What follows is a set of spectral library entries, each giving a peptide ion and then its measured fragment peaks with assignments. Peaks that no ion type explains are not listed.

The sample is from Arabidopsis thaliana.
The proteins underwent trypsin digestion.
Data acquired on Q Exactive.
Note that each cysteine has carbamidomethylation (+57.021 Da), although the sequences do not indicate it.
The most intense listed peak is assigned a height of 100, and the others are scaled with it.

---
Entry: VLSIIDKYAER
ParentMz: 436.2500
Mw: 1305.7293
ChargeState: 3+
moz: [136.0755, 175.1186, 185.1643, 213.1595, 447.7363, 538.2626, 547.7950, 604.3320, 666.3525, 781.3831, 894.4640]
relInt: [63, 47, 100, 19, 27, 51, 41, 16, 47, 84, 72]
label: ["Imm-Y", "y1", "a2", "b2", "y7^2", "y4", "y9^2", "y10^2", "y5", "y6", "y7"]
Confidence: firm

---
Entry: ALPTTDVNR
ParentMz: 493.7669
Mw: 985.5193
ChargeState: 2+
moz: [70.0659, 72.0815, 74.0608, 86.0971, 157.1339, 171.1130, 175.1190, 185.1285, 199.1076, 388.2359, 401.7066, 604.3083, 705.3538, 802.4103]
relInt: [79, 100, 11, 37, 31, 12, 31, 5, 16, 7, 40, 27, 29, 23]
label: ["Imm-P", "Imm-V", "Imm-T", "Imm-L/I", "a2", "internal-PT-28", "y1", "b2", "internal-PT", "y3", "y7^2", "y5", "y6", "y7"]
Confidence: firm